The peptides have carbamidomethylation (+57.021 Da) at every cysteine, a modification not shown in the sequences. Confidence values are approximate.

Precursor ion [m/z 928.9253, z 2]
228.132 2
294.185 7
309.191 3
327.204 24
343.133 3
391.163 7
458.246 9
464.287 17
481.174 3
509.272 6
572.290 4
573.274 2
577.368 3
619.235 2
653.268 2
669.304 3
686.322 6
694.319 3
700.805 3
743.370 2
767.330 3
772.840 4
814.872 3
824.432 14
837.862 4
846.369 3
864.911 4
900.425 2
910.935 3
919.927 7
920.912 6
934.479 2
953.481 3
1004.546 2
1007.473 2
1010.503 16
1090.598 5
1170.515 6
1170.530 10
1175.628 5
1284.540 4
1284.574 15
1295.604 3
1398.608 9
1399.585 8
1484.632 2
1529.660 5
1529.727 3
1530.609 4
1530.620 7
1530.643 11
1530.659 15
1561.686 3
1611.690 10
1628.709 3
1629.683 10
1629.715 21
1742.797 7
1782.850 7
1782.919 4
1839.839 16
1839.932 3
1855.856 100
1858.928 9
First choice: NLVMNNCGESCIGIFK as its M+1 isotope
Probability: 75%
Close rivals: NLVMN[Deamidated]NCGESCIGIFK - 15%
Either deamidation, or the instrument picked a heavier isotope.
Assigned peaks, taking the likeliest candidate:
- 228.132: b2
- 294.185: y2
- 309.191: b3-H2O
- 327.204: b3
- 458.246: b4
- 464.287: y4
- 572.290: b5
- 577.368: y5
- 669.304: b6-NH3
- 686.322: b6
- 814.872: y14²⁺
- 824.432: y7
- 846.369: b7
- 919.927: prec-NH3²⁺
- 953.481: y8
- 1010.503: y9
- 1170.530: y10
- 1284.574: y11
- 1398.608: y12
- 1529.660: y13
- 1611.690: y14-NH3
- 1628.709: y14
- 1629.715: y14 isotope
- 1855.856: prec

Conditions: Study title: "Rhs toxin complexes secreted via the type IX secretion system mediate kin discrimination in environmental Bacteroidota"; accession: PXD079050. Species: Chryseobacterium nematophagum. Experimental condition: material: culture supernatant (secreted proteins); genotype: wild type; time: overnight culture; extract: TCA precipitation. Digestion protease: trypsin. MS instrument: timsTOF HT.